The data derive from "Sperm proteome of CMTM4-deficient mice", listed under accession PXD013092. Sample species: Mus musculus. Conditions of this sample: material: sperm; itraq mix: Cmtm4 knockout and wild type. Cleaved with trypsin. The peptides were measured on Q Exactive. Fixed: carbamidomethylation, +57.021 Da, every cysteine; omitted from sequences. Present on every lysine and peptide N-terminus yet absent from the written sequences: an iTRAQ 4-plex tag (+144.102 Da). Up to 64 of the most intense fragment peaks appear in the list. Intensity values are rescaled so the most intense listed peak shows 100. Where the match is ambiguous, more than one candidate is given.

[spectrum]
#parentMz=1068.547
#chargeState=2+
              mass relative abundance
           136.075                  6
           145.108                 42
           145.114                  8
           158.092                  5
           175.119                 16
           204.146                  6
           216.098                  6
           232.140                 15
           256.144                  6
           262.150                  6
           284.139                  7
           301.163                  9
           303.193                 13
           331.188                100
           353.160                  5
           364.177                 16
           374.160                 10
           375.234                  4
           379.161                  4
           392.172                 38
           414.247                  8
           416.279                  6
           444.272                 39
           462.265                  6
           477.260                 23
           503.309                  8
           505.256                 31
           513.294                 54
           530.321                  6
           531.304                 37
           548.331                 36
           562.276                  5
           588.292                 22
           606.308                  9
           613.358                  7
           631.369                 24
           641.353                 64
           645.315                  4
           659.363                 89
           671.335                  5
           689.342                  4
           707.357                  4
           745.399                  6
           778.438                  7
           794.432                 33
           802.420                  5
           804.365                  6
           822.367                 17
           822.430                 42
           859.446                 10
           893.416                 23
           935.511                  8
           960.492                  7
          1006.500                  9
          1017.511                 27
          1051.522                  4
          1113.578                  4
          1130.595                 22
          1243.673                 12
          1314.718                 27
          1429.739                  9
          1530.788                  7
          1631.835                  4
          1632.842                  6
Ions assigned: tag ion = 145.108; y1-17 = 158.092; y1 = 175.119; a1 = 204.146; internal GTG = 216.098; b1 = 232.140; y2 = 262.150; a2 = 364.177; b2-18 = 374.160; y3 = 375.234; b2 = 392.172; y4 = 462.265; a3 = 477.260; b3 = 505.256; b4-18 = 588.292; b4 = 606.308; b5-18 = 689.342; b5 = 707.357; y6 = 745.399; y7 = 802.420; b6-18 = 804.365; b6 = 822.367; y8 = 859.446; b7 = 893.416; y9 = 960.492; b8 = 1006.500; y10 = 1017.511; y11-17 = 1113.578; y11 = 1130.595; y12 = 1243.673; y13 = 1314.718; y14 = 1429.739; y15 = 1530.788; y16 = 1631.835; y16 isotope = 1632.842
Peptide: SCLTTDALLGTGGPWSISR, probability 0.99
Modified residues: only the fixed ones
Chemical formula: C89[13C]3H150N25[15N]O30S
Theoretical neutral mass: 2135.0803 Da
Bonds covered: 17 of 18
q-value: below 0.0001
Organism: Mus musculus
Measured neutral mass: 2135.079 Da
Stretches of unproven order: P14-W15